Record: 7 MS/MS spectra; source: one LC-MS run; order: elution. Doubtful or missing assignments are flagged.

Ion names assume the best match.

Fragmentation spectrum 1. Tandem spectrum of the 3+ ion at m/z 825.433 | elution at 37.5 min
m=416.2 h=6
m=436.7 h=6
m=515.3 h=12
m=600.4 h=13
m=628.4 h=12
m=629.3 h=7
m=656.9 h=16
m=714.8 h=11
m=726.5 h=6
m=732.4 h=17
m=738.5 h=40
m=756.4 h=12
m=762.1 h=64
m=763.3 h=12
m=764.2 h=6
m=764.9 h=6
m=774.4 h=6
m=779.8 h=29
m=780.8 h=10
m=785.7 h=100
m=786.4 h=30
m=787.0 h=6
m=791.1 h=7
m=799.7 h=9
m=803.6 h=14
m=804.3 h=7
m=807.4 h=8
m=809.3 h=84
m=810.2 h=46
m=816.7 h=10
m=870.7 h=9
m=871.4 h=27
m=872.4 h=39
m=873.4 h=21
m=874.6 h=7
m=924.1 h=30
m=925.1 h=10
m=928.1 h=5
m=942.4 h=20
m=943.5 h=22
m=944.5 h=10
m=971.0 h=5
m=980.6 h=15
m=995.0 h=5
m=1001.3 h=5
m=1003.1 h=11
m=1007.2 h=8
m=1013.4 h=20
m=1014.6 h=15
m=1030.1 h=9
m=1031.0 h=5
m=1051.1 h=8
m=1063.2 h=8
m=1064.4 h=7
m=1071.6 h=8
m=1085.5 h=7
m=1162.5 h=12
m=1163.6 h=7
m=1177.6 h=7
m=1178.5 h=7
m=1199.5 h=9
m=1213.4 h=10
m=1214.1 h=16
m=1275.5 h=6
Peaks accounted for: y3 at 416.2, y4 at 515.3, y5 at 628.4, y10 at 1199.5, y10^2 at 600.4, y11^2 at 656.9, y13^2 at 756.4, y15^2 at 871.4, y17^2 at 1003.1, b11 at 1162.5, b12 at 1275.5, b17^2 at 924.1, b18^2 at 980.6, b19^2 at 1030.1, b11 iso1 at 1163.6
Likeliest peptide: AGEVITYDDVVLNN(deam)DNLIVQLR
Reliability: low, 50%
Other possibilities: AGEVITYDDVVLNNDN(deam)LIVQLR (very low, 20%); AGEVITYDDVVLN(deam)NDNLIVQLR (very low, 20%)
Localization is not certain.

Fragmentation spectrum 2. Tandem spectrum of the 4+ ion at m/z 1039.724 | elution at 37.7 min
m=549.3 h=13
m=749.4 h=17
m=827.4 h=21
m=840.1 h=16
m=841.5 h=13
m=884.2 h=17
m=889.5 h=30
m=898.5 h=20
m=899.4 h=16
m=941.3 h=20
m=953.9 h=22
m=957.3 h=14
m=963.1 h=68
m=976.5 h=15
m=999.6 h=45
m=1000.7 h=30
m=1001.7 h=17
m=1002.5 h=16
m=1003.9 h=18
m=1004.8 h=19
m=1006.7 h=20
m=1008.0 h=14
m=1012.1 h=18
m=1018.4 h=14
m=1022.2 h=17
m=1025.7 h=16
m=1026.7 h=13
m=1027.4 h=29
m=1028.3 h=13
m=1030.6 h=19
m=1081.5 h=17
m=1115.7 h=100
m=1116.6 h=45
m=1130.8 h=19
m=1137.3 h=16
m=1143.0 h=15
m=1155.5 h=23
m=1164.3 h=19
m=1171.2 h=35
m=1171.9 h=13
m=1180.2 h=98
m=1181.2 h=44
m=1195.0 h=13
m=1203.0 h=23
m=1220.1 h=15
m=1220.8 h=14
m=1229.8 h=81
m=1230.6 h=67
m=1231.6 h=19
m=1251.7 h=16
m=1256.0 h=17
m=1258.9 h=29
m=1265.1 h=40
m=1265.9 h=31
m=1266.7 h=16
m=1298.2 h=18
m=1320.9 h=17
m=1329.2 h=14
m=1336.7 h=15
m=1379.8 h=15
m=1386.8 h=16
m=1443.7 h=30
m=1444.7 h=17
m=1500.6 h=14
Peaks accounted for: y5 at 549.3, y9 at 1027.4, y10 at 1155.5, y14^2 at 827.4, y15^2 at 884.2, y19^2 at 1115.7, y20^2 at 1180.2, y21^2 at 1229.8, y22^2 at 1265.1, y23^2 at 1329.2, y24^2 at 1386.8, y30^3 at 1143.0, b9 at 976.5, b14^2 at 749.4, b17^2 at 898.5, b18^2 at 963.1, b25^2 at 1379.8, b26^2 at 1443.7, b27^2 at 1500.6, y9 iso1 at 1028.3
Likeliest peptide: IKDGAQDTFGDAYDQAVEYGENLKEQLQDM(ox)TDSVTDK isolated at M+2
Reliability: very high, 98%
Molecular formula: C175H269N45O70S
Order not fixed by the main ion series: I1-D7, T8-F9, G10-Y13, Y19-N22, K24-E25, D29-D32, S33-K37

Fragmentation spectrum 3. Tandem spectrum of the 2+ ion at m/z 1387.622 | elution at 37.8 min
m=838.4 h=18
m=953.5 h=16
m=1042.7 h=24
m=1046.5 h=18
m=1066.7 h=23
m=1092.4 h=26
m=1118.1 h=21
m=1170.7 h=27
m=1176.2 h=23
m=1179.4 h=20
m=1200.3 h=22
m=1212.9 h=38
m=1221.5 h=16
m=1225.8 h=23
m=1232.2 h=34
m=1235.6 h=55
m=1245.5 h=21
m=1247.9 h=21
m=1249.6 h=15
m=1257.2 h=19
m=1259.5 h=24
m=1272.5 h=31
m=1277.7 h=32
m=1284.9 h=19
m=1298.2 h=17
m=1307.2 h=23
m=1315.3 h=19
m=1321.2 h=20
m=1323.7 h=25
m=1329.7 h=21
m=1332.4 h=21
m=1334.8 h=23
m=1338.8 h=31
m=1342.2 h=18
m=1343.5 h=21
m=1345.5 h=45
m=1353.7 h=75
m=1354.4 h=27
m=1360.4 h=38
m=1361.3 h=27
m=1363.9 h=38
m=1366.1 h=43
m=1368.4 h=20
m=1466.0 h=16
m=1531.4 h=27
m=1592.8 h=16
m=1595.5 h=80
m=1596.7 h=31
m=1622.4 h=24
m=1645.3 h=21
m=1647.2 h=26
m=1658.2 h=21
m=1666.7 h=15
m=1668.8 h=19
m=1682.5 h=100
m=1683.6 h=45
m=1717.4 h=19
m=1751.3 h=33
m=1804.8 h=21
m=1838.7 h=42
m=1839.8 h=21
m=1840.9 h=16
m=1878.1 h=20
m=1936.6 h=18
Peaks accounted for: y6 at 838.4, y7 at 953.5, y13 at 1595.5, y14 at 1682.5, y16 at 1838.7, b9 at 1092.4, b10 at 1179.4, b17 at 1936.6, b11-NH3 at 1259.5, b16-NH3 at 1804.8, y14 iso1 at 1683.6, y16 iso1 at 1839.8
Likeliest peptide: YFN(deam)FISYGVSPDSETIDYEELER
Reliability: moderate, 70%
Other possibilities: other (very low, 30%)

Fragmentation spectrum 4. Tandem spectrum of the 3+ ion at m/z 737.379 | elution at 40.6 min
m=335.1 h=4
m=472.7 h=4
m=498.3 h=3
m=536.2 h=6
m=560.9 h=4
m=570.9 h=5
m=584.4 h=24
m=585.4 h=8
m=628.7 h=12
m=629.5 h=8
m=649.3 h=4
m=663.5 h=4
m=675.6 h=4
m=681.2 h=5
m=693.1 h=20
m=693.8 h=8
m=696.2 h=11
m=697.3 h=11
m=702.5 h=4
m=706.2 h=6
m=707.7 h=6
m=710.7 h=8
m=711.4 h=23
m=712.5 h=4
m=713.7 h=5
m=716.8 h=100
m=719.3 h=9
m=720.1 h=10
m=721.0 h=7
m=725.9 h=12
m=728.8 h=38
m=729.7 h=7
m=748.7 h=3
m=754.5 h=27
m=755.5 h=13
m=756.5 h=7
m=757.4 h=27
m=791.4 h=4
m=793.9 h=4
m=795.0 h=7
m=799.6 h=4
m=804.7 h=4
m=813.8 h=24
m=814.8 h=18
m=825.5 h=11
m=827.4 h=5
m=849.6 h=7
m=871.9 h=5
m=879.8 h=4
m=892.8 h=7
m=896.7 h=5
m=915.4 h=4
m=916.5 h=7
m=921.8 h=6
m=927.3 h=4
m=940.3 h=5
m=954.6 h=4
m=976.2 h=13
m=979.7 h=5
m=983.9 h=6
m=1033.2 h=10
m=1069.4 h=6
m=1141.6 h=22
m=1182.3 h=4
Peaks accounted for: y5 at 584.4, y6 at 697.3, y7 at 754.5, y8 at 825.5, y9 at 954.6, b11^2 at 628.7, b12^2 at 693.1, b13^2 at 728.8, b14^2 at 757.4, b15^2 at 813.8, b18^2 at 976.2, b13-H2O^2 at 720.1, y5 iso1 at 585.4, y7 iso1 at 755.5
Likeliest peptide: DELNNEN(deam)LEALEAGLPNLLK
Reliability: very low, 30%
Other possibilities: DELN(deam)NENLEALEAGLPNLLK (very low, 25%); DELNN(deam)ENLEALEAGLPNLLK (very low, 25%); other (very low, 20%)
Localization is not certain.

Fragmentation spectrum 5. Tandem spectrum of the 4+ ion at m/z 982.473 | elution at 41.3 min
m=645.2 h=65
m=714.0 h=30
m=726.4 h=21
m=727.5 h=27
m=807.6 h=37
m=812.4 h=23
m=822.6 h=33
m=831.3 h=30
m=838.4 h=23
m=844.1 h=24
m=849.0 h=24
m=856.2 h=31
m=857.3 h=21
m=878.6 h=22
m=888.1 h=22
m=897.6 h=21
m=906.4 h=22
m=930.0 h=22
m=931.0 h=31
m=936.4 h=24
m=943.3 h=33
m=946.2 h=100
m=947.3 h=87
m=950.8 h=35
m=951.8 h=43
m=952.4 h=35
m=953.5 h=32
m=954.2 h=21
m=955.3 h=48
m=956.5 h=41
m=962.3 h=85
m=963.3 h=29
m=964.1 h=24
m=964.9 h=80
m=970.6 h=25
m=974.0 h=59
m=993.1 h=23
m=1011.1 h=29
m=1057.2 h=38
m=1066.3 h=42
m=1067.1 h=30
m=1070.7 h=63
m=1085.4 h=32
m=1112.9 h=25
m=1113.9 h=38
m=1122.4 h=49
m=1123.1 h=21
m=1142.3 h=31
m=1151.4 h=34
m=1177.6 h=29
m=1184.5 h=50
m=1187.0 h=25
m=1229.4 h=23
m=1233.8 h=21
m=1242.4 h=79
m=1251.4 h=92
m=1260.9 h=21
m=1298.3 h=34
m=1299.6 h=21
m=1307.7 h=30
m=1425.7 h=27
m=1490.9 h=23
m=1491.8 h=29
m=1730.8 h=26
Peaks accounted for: y7 at 645.2, y9 at 831.3, y10 at 946.2, y20^2 at 1066.3, y21^2 at 1122.4, y22^2 at 1187.0, y23^2 at 1251.4, y33^3 at 1229.4, b6 at 727.5, b7 at 856.2, b8 at 955.3, b12 at 1425.7, b18^2 at 1085.4, b19^2 at 1142.3, b21^2 at 1242.4, b22^2 at 1298.3, b7-H2O at 838.4, b7 iso1 at 857.3
Likeliest peptide: IQEIQDEVNQDIEELN(deam)EELEALQKEDGEAVADAAK
Reliability: low, 50%
Other possibilities: IQEIQDEVNQDIEELNEELEALQKEDGEAVADAAK isolated at M+1 (very low, 30%); other (very low, 20%)

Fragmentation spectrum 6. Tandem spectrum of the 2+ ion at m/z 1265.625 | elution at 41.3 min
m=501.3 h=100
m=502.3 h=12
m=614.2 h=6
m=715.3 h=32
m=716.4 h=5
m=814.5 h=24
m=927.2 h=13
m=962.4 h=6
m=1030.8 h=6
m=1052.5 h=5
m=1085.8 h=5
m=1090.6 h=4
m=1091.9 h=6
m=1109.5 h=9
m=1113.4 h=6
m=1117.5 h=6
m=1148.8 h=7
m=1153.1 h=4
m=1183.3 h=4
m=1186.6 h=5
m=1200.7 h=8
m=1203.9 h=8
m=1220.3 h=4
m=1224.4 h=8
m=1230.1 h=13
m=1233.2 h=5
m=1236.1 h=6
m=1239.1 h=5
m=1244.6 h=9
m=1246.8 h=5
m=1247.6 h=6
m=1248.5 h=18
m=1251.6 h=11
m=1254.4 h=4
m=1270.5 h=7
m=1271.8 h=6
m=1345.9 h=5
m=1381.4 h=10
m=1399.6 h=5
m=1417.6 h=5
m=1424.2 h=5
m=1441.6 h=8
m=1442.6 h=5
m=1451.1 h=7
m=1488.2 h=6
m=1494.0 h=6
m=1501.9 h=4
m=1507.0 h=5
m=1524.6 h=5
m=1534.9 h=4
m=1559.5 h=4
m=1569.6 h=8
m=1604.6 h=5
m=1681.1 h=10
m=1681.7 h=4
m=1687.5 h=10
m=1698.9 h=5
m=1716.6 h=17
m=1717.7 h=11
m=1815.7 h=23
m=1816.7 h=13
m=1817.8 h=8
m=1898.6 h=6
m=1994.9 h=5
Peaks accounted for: y4 at 501.3, y5 at 614.2, y6 at 715.3, y7 at 814.5, y8 at 927.2, y10 at 1113.4, y13 at 1441.6, y14 at 1569.6, b13 at 1417.6, b16 at 1716.6, b17 at 1815.7, b11-H2O at 1186.6, b13-H2O at 1399.6, y4 iso1 at 502.3, y6 iso1 at 716.4, y13 iso1 at 1442.6, b16 iso1 at 1717.7, b17 iso1 at 1816.7
Likeliest peptide: N(deam)AQIASDFLQDNVDALVTIPNDR
Reliability: moderate, 65%
Other possibilities: NAQIASDFLQDN(deam)VDALVTIPNDR (very low, 15%); other (very low, 20%)
Localization is not certain.

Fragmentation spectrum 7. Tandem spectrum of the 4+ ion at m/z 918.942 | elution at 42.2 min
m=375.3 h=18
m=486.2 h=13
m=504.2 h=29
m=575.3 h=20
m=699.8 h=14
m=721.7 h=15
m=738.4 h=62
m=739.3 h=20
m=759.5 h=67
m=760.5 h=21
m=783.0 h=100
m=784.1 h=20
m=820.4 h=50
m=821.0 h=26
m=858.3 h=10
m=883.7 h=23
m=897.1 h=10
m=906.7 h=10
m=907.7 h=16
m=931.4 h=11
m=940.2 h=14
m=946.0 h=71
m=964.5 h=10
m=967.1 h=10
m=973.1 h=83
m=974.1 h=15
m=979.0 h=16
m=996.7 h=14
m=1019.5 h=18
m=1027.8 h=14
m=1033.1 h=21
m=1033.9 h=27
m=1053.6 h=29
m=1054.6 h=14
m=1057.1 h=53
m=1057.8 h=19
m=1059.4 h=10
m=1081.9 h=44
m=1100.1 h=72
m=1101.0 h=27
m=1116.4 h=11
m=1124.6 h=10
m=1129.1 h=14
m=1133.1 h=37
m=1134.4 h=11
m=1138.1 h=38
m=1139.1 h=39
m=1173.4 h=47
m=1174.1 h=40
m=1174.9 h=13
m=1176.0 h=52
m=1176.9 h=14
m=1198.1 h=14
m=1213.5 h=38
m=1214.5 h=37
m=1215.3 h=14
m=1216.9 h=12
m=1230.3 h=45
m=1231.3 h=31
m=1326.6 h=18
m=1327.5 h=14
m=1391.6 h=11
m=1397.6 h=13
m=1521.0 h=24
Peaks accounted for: y3 at 375.3, y4 at 504.2, y5 at 575.3, y6 at 738.4, y9 at 1053.6, y10 at 1213.5, y11 at 1326.6, y12 at 1397.6, y21^2 at 1198.1, y30^3 at 1134.4, b12 at 1391.6, b16^2 at 931.4, b19^2 at 1081.9, b19^3 at 721.7, b20^2 at 1138.1, b20^3 at 759.5, b21^2 at 1173.4, b21^3 at 783.0, b22^2 at 1230.3, b25^3 at 946.0, b28^3 at 1057.1, b29^3 at 1100.1, b30^3 at 1133.1, b31^3 at 1176.0, y4-H2O at 486.2, y18-H2O^2 at 1019.5, b20-H2O^2 at 1129.1, y16^2 or b8 at 906.7, b26^3 or y26-H2O^3 at 979.0, y6 iso1 at 739.3, y9 iso1 at 1054.6, y11 iso1 at 1327.5
Likeliest peptide: DRDYVASVENELKPMLEDGIAIC(cam)DTVYAEVEK isolated at M+1
Reliability: moderate, 70%
Other possibilities: DRDYVASVEN(deam)ELKPMLEDGIAIC(cam)DTVYAEVEK (very low, 20%); other (very low, 10%)

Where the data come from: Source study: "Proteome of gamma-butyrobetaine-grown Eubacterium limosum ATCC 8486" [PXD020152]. The specimen is from Eubacterium limosum. The sample: strain: ATCC 8486; genome: CP019962.1; material: cells; treatment: gamma-butyrobetaine as growth substrate; dose: 50 mM; medium: defined anaerobic low salt medium. Digestion: trypsin. The measurements were made on Orbitrap Fusion. Expect fragment mass errors of up to 0.5 m/z.